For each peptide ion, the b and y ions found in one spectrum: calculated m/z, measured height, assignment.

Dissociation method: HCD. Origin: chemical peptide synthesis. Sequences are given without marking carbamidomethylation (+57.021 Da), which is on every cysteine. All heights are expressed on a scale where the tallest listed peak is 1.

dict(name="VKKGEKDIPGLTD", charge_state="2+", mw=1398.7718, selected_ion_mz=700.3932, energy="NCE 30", Mz=[134.045,228.171,235.092,348.177,498.298,502.251,526.809,583.351,586.812,615.335,633.874,650.859,785.452,898.536,995.588,1044.521,1052.610,1165.694,1172.616], RelativeIntensity=[0.060,0.280,0.500,0.060,0.090,1.000,0.230,0.880,0.340,0.070,0.700,0.260,0.090,0.920,0.070,0.180,0.120,0.420,0.350], ann=["y1","b2","y2","y3","b9++","y5","b10++","b11++","y11++","y6","b12++","y12++","b7","b8","b9","y10","b10","b11","y11"])

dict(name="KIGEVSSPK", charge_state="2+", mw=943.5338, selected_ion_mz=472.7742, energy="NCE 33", Mz=[147.113,242.186,244.166,331.198,418.230,517.298,646.341,701.383,703.362,798.436,816.446], RelativeIntensity=[0.247,0.055,0.698,0.082,0.096,0.082,0.041,0.137,1.000,0.055,0.507], ann=["y1","b2","y2","y3","y4","y5","y6","b7","y7","b8","y8"])

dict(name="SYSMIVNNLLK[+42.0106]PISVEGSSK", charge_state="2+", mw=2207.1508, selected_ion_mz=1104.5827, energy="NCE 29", Mz=[147.113,234.145,251.103,321.177,338.135,378.198,469.175,507.241,582.259,606.309,681.328,693.341,707.401,795.371,806.425,903.478,909.413,1022.498,1073.584,1186.668,1299.752,1305.687,1413.795,1527.838,1626.906], RelativeIntensity=[0.010,0.030,0.050,0.020,0.130,0.090,0.100,0.140,0.080,0.060,0.030,0.230,0.020,0.020,0.010,1.000,0.030,0.070,0.330,0.210,0.080,0.020,0.060,0.090,0.070], ann=["y1","y2","b2","y3","b3","y4","b4","y5","b5","y6","b6","y7","y13++","b7","y8","y9","b8","b9","y10","y11","y12","b11","y13","y14","y15"])